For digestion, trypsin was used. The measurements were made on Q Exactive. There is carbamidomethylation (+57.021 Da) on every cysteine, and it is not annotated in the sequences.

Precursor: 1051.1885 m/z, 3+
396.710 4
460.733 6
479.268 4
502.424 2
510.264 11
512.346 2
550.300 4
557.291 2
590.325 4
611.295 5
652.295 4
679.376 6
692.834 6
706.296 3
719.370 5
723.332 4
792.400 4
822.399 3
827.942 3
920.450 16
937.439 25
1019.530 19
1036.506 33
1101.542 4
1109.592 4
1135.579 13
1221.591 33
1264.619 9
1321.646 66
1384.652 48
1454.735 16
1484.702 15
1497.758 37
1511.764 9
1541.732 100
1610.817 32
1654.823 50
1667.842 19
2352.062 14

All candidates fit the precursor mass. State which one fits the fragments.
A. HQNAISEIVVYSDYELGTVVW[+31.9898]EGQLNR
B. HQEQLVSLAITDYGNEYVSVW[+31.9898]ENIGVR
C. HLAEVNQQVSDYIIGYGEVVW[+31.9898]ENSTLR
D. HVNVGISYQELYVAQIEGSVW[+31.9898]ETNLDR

Answer: C

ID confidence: 0.90
Peaks accounted for:
mz,ion
396.710,b7^2
460.733,b8^2
510.264,b9^2
550.300,b5
590.325,y5
611.295,b11^2
692.834,b12^2
719.370,y6
792.400,b7
920.450,b8
937.439,y7
1019.530,b9
1036.506,y8
1135.579,y9
1221.591,b11
1264.619,y10
1321.646,y11
1384.652,b12
1484.702,y12
1497.758,b13
1541.732,y13
1610.817,b14
1654.823,y14
1667.842,b15